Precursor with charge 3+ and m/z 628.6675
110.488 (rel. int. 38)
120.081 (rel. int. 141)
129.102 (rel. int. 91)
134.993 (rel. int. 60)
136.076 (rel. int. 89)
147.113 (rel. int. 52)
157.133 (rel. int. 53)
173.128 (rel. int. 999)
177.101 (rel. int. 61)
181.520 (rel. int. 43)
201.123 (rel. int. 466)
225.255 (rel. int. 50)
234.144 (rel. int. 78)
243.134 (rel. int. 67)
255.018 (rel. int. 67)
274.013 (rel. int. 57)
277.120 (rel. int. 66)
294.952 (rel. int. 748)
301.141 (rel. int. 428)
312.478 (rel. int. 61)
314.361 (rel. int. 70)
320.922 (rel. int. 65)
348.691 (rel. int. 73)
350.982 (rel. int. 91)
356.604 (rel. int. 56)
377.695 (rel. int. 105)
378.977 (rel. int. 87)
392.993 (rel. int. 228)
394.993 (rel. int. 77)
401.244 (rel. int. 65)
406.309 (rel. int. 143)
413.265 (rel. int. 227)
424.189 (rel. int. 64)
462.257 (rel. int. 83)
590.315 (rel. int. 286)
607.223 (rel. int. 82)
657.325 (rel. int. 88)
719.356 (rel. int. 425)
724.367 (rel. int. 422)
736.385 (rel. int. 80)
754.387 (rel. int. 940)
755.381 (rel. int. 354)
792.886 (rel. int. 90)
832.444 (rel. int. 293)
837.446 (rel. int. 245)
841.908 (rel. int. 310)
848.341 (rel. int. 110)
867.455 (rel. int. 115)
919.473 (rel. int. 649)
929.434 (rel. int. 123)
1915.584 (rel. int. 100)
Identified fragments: 147.113: y1; 234.144: y2; 462.257: y4; 590.315: y5; 719.356: y6; 832.444: y7; 919.473: y8; 724.367: b6; 837.446: b7; 129.102: y1-H2O; 424.189: M[+15.9949]YL internal; 136.076: imm Y
Possible identities:
* TKM[+15.9949]YLALQSLEQDLSK: 90%
Modified residues: oxidation on M3
Taxon: Homo sapiens
Neutral mass: 1882.981 Da

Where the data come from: The sample was sourced from Homo sapiens. Enzymatic digestion was performed using trypsin. Fragmentation technique: HCD.